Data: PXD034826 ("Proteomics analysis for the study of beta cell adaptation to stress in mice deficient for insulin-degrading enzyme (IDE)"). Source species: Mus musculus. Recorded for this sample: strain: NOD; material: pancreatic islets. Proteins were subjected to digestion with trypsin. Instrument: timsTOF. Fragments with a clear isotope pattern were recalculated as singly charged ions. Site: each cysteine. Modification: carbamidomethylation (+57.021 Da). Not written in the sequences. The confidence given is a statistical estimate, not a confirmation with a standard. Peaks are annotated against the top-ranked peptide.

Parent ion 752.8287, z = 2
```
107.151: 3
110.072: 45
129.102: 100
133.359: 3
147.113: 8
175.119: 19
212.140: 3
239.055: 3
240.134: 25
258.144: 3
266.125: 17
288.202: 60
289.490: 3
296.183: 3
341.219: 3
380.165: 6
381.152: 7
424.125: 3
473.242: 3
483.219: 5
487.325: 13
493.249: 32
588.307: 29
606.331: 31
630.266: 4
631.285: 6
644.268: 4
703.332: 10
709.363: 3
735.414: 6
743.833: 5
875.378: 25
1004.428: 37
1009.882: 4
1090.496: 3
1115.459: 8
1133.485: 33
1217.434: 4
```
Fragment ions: [(175.119, "y1 +R"), (288.202, "y2 +L"), (588.307, "y5 +GQD"), (703.332, "y6 +D"), (875.378, "y8 +GD"), (1004.428, "y9 +E"), (1133.485, "y10 +E"), (631.285, "y11^2 +K"), (630.266, "b6"), (1217.434, "b12"), (1115.459, "y10-H2O"), (483.219, "b5-H2O"), (743.833, "precursor-H2O^2"), (240.134, "int(EK-H2O)"), (258.144, "int(EK)")]
Suggested sequence: GGEKEEGDDGQDLR - very strong, 99%
Calculated monoisotopic mass: 1503.6437 Da | Error: -0.6 ppm | Share of listed intensity explained: 47% | From protein: A-kinase anchor protein 13 (Akap13, E9Q394) | Species: Mus musculus | Neutral mass: 1503.643 Da | Order not shown by the fragments: G1-E3, G7-D8, G10-D12